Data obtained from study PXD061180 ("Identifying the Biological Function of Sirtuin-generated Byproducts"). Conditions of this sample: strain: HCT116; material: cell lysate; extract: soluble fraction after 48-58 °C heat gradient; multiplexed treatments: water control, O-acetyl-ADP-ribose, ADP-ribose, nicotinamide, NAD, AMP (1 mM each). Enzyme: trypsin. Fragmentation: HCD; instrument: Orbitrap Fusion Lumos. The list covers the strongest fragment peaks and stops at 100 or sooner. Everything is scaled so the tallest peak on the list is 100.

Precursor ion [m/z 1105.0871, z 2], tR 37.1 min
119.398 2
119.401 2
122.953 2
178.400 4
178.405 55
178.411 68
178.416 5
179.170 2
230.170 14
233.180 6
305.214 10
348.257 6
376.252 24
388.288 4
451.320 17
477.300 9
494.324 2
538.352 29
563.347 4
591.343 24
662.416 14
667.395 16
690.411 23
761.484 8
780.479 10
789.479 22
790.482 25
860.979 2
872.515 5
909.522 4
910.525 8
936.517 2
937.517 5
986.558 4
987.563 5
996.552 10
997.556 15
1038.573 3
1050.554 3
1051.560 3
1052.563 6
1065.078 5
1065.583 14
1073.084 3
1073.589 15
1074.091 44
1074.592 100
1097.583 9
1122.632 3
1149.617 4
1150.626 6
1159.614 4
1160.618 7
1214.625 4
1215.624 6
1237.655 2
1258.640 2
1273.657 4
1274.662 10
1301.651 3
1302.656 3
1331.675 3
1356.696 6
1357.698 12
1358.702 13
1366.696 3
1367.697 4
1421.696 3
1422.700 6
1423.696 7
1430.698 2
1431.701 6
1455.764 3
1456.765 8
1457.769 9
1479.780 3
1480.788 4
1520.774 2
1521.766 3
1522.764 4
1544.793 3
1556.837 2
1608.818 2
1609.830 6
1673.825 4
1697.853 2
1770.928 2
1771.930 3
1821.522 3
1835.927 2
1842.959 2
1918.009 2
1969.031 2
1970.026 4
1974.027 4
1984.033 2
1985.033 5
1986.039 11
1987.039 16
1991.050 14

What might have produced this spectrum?
  [TMTpro]-ATNVVM[Oxidation]NYSEIESK[TMTpro] - high, 99%

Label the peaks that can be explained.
[(451.320, "y(1)"), (538.352, "y(2)"), (667.395, "y(3)"), (780.479, "y(4)"), (909.522, "y(5)"), (996.552, "y(6)"), (1159.614, "y(7)"), (1273.657, "y(8)"), (376.252, "b(1)"), (477.300, "b(2)"), (591.343, "b(3)"), (690.411, "b(4)"), (789.479, "b(5)"), (936.517, "b(6)"), (1050.554, "b(7)"), (1356.696, "y(9)-64"), (1455.764, "y(10)-64"), (872.515, "b(6)-64"), (986.558, "b(7)-64"), (1149.617, "b(8)-64"), (348.257, "a(1)"), (563.347, "a(3)"), (662.416, "a(4)"), (761.484, "a(5)"), (1073.084, "p-64^2"), (305.214, "tag ion"), (1051.560, "b(7) iso1")]